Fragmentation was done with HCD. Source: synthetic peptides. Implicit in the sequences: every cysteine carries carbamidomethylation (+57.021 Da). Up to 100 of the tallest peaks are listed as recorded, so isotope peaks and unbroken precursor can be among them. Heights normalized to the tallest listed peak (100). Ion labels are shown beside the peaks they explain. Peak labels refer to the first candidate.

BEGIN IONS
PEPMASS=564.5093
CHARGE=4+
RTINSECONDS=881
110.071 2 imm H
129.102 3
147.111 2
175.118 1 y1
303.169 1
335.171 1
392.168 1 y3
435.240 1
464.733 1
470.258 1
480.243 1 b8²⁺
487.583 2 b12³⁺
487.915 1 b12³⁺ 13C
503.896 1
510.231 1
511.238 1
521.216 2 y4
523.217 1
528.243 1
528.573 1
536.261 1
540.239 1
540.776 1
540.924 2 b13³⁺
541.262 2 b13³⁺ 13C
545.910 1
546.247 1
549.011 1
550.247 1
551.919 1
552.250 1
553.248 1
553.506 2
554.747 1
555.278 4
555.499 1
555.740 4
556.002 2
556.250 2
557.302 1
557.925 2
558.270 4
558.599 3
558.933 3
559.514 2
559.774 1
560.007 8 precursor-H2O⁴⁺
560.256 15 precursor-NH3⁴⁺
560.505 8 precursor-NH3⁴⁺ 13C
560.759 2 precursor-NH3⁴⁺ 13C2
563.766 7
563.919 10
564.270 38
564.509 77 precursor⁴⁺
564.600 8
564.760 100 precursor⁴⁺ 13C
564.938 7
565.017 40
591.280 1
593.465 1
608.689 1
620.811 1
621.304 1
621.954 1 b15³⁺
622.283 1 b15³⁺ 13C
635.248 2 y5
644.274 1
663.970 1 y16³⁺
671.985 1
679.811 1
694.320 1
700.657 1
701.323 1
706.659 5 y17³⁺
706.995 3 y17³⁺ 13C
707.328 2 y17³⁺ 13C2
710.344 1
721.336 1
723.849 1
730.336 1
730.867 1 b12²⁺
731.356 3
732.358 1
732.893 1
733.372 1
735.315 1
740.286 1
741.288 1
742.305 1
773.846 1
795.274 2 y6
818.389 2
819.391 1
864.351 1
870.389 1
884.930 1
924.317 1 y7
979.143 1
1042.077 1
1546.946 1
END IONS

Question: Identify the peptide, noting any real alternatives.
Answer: {"HQRIHTGEKPFECNECGR": 0.99}